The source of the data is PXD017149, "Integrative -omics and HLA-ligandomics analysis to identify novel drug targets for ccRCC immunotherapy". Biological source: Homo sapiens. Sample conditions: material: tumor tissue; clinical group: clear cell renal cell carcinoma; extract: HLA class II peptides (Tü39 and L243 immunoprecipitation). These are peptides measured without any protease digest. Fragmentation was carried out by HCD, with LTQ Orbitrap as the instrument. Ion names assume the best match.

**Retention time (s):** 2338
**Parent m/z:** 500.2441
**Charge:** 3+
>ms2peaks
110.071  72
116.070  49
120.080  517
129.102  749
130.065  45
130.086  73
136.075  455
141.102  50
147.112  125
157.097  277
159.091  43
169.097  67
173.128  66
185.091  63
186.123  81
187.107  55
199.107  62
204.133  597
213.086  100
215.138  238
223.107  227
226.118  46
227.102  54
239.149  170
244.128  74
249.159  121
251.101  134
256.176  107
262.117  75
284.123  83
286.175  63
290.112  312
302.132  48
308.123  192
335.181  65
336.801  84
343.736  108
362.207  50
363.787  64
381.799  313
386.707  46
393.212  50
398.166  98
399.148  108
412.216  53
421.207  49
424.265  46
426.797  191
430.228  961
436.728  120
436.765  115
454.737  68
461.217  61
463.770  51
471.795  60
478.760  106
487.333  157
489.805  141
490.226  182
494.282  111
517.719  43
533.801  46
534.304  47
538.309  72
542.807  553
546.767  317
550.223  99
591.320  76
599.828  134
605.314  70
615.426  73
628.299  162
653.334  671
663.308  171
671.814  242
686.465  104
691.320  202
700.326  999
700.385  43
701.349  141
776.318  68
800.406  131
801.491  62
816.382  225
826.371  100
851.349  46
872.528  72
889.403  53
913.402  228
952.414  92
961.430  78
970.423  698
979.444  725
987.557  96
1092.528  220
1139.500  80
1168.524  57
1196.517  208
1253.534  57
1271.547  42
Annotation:
- a(2), 129.102
- y(1)-17, 130.086
- imm Y, 136.075
- y(1), 147.112
- b(2), 157.097
- internal DP-28, 185.091
- y(2)-18, 186.123
- y(2)-17, 187.107
- internal PE-28, 199.107
- y(2), 204.133
- internal DP, 213.086
- internal SY-28, 223.107
- b(3)-18, 226.118
- internal PE, 227.102
- b(3), 244.128
- internal SY, 251.101
- internal PEG, 284.123
- internal GSY-18, 290.112
- internal GSY, 308.123
- internal DPEG, 399.148
- y(4)-18, 412.216
- internal GSYI, 421.207
- y(4), 430.228
- y(8)(2+), 490.226
- y(9)(2+), 546.767
- internal YDRD, 550.223
- y(10)(2+), 628.299
- y(11)-17(2+), 663.308
- y(11)(2+), 671.814
- y(12)-18(2+), 691.320
- y(12)(2+), 700.326
- y(6), 701.349
- y(7), 816.382
- y(8)-18, 961.430
- y(8), 979.444
- y(9), 1092.528
Leading candidate: VGSYIYDRDPEGK - confident
PTMs: none | Calculated mass: 1497.7100 Da | Share of listed intensity explained: 53% | Backbone bonds with an ion: 10 of 12 | From protein: Cysteine-rich protein 2 (CRIP2, P52943) | Taxon: Homo sapiens | Measured neutral mass: 1497.710 Da | Order taken from the database: R8-D9, P10-E11